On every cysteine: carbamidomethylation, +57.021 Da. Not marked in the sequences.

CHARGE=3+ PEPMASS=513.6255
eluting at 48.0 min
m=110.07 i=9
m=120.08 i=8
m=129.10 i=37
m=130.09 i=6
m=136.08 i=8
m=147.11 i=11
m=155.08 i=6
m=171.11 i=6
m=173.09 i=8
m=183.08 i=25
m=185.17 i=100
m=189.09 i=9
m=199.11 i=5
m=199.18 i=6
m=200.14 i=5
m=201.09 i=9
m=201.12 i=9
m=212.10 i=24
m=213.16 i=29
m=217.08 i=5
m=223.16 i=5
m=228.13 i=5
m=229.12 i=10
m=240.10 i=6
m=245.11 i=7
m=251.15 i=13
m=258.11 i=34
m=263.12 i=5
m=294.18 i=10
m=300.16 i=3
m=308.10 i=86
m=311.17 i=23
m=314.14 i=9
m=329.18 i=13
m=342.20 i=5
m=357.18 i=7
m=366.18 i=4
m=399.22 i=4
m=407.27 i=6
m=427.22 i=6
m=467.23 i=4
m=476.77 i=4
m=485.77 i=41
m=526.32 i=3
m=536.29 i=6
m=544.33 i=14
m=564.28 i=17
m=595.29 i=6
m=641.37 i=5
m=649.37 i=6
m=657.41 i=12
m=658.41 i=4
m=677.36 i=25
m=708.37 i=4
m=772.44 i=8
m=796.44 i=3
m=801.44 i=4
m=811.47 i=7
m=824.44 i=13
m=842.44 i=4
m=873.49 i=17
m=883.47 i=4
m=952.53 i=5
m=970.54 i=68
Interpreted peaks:
* 185.17 = a2
* 970.54 = y8
* 485.77 = y8^2
* 129.10 = y1-H2O
* 258.11 = internal-EAG
* 213.16 = b2
* 183.08 = internal-EA-H2O
* 677.36 = internal-PTDIHL
* 873.49 = y7
* 564.28 = internal-PTDIH
* 544.33 = y4
* 251.15 = internal-IH
* 657.41 = y5
* 147.11 = y1
* 229.12 = internal-VE
* 294.18 = y2
* 201.12 = internal-VE-CO
* 201.09 = internal-EA
* 110.07 = immonium H
* 314.14 = internal-PTD
* 189.09 = internal-TD-CO
* 173.09 = internal-EA-CO
* 772.44 = y6
* 120.08 = immonium F
* 357.18 = internal-VEAG
* 427.22 = internal-PTDI
* 240.10 = internal-EAG-H2O
* 171.11 = internal-PT-CO
* 130.09 = y1-NH3
* 407.27 = y3
* 199.11 = internal-PT
* 228.13 = internal-AGV
* 952.53 = y8-H2O
* 217.08 = internal-TD
* 342.20 = b3
* 223.16 = internal-IH-CO
* 476.77 = y8-H2O^2
* 366.18 = internal-DIH
* 467.23 = internal-TDIH
* 526.32 = y4-H2O
* 300.16 = internal-VEA
Best hit: LVEAGVPTDIHLFK [almost certain, 99%]
PTMs: none
Formula: C72H115N17O20
Theoretical neutral mass: 1537.8504 Da
Share of listed intensity explained: 71%
Bonds covered: 10 of 13
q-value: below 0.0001
Taxon: Gibberella zeae

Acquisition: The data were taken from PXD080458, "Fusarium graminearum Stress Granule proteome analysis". Sample from Fusarium graminearum. Sample details: extract: stress granule-enriched fraction. Proteins were digested with trypsin. Data acquired on Q Exactive.